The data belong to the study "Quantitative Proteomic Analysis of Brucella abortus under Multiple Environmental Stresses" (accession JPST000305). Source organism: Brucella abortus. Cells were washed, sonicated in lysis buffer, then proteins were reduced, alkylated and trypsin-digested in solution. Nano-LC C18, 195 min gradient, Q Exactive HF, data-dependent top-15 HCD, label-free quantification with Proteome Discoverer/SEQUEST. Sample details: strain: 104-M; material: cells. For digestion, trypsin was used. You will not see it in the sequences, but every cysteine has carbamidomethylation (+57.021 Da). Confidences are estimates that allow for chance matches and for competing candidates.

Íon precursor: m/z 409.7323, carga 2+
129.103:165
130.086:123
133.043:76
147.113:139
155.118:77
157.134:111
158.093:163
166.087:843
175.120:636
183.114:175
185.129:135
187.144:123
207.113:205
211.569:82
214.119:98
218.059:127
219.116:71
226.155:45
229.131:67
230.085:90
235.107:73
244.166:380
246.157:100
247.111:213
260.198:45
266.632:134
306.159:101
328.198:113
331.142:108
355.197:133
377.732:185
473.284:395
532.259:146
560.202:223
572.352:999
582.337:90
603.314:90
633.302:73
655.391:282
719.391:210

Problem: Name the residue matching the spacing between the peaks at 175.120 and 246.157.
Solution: The residue matching the gap of 71.037 is alanine (A), residue mass 71.037.

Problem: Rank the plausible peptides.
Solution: VM[Oxidation]VNIAR
P(correct): 99%
Could also be: none

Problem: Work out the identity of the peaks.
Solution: {"175.120": "y1", "246.157": "y2", "473.284": "y4", "572.352": "y5", "719.391": "y6", "247.111": "b2", "158.093": "y1-NH3", "229.131": "y2-NH3", "655.391": "y6-CH4SO", "183.114": "b2-CH4SO", "219.116": "a2", "377.732": "p-CH4SO 2+"}

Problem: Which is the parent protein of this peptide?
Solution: Large ribosomal subunit protein bL9 (rplI, Q57ER5), residues 140 to 146.

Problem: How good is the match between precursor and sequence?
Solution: By calculation the m/z is 409.7313, which means an error of +2.5 ppm.

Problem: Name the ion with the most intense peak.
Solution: Assignment for m/z 572.352: y5, i.e. the last 5 residues (VNIAR), charge 1+.

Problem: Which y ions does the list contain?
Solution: y1, y2, y4, y5 and y6.